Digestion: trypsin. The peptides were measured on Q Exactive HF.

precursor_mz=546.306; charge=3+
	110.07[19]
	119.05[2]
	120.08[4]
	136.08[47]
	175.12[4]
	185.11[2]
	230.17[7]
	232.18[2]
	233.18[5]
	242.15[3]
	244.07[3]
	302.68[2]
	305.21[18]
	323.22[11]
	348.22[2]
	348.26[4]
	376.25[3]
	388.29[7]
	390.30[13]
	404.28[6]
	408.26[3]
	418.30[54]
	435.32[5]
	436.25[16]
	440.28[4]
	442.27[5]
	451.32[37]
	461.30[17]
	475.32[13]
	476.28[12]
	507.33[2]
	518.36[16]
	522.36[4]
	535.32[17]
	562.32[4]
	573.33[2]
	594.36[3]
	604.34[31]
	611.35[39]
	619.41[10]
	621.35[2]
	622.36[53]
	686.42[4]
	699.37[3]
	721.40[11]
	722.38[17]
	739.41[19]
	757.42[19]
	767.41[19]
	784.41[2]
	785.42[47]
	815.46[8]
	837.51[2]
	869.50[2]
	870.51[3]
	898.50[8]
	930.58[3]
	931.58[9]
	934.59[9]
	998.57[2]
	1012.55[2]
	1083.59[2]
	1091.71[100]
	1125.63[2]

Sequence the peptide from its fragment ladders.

Precursor m/z 546.306 at 3+ works out to 1635.896 Da neutral mass.

Series: y; read from: C-terminus; start: water plus a proton (19.018):
y1 451.32: +432.30 = K(+304.21)
y2 611.35: +160.03 = C(+57.02)
y3 739.41: +128.06 = Q
From the end of the y ladder to the whole peptide (MH+): 897.49 = a gap, left open

b ions read from the N-terminal end; the starting point is a proton (1.007):
b1 436.25: +435.24 = M with the terminal +304.21
b2 535.32: +99.07 = V
b3 622.36: +87.04 = S
b4 785.42: +163.06 = Y
b5 898.50: +113.08 = L/I
Between the last b ion and the whole peptide (MH+ - H2O): 720.39 = a gap, left open

The matched peptide reads (tmtpro)-MVSYIQC(cam)K(tmtpro) and has a calculated mass of 1635.897 Da. Caveat: nothing in these steps tells L from I.

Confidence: high, 99%
Labelled peaks: 622.36 (b3), 785.42 (b4), 136.08 (immonium Y), 611.35 (y2), 451.32 (y1), 604.34 (b3-H2O), 739.41 (y3), 757.42 (a4), 767.41 (b4-H2O), 305.21 (tag ion), 722.38 (y3-NH3), 535.32 (b2), 436.25 (b1), 721.40 (y3-H2O), 898.50 (b5), 870.51 (a5), 408.26 (a1), 594.36 (a3), 242.15 (internal IQ), 507.33 (a2)